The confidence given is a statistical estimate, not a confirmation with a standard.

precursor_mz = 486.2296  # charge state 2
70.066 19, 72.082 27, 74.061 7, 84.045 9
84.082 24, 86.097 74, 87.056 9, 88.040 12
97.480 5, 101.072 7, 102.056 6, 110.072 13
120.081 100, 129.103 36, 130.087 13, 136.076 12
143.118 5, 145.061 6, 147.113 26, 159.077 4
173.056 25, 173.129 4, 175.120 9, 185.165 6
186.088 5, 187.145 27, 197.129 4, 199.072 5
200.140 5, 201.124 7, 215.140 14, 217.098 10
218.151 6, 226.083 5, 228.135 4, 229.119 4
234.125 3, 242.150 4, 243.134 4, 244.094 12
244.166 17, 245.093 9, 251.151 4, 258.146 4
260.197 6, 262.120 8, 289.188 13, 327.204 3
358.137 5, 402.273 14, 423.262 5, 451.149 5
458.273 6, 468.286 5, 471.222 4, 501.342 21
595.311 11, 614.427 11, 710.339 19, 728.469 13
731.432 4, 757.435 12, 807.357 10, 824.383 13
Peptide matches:
#1 FNDGDYIK: 0.99
PTMs: none
Formula: C44H62N10O15
Precursor error: +5.2 ppm
Cleavages seen: 6 of 7
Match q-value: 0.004
Observed mass: 970.445 Da
Order not fixed by the main ion series: G4-D5
Peaks accounted for: K-NH3 immonium = 84.082, L/I immonium = 86.097, N immonium = 87.056, D immonium = 88.040, F immonium = 120.081, y1-H2O = 129.103, y1-NH3 = 130.087, Y immonium = 136.076, y1 = 147.113, a2 = 234.125, b2-NH3 = 245.093, y2 = 260.197, b2 = 262.120, y3 = 423.262, internal-DGDY = 451.149, y5 = 595.311, y6 = 710.339, y7-NH3 = 807.357, y7 = 824.383

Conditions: The enzyme used for digestion was trypsin. Spectra were acquired by HCD fragmentation; the instrument was Q Exactive.